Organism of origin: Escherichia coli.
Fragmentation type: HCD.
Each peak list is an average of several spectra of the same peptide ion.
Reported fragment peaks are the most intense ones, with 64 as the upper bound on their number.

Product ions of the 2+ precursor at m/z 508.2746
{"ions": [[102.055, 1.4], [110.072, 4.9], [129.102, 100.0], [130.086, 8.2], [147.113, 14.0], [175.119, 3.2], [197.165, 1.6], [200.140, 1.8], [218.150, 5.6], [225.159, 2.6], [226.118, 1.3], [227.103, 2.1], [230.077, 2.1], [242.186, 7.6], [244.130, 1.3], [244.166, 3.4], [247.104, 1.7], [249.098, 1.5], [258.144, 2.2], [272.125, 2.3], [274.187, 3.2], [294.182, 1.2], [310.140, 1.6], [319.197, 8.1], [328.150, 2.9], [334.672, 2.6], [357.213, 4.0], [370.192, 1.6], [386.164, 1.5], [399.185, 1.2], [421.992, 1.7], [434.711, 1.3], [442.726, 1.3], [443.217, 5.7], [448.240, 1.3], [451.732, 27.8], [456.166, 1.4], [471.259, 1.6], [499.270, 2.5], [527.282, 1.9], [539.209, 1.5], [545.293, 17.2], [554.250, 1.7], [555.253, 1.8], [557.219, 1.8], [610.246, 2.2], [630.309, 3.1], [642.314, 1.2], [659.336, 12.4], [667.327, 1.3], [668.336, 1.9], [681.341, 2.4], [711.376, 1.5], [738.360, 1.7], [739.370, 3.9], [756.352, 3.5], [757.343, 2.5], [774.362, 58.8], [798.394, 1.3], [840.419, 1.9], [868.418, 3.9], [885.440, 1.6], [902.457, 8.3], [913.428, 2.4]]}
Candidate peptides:
1. LKDNPETAK | secure
Modified residues: none
Bonds covered: 8 of 8
Protein's organism: Escherichia coli
Stretches of unproven order: none
Identified fragments:
* 129.102 = y1-H2O
* 774.362 = y7
* 451.732 = y8++
* 545.293 = y5
* 147.113 = y1
* 659.336 = y6
* 902.457 = y8
* 130.086 = y1-NH3
* 319.197 = y3
* 242.186 = b2
* 443.217 = y8-NH3++
* 218.150 = y2
* 357.213 = b3
* 756.352 = y7-H2O
* 328.150 = internal PET
* 225.159 = b2-NH3
* 499.270 = prec-H2O++
* 757.343 = y7-H2O isotope
* 230.077 = internal DN
* 227.103 = internal PE
* 527.282 = y5-H2O
* 200.140 = y2-H2O
* 310.140 = internal PET-H2O
* 471.259 = b4
* 102.055 = imm(E)
* 456.166 = internal DNPE
* 244.130 = internal KD
* 442.726 = y8-H2O++
* 798.394 = b7
* 448.240 = y4
* 642.314 = y6-NH3
* 399.185 = internal PETA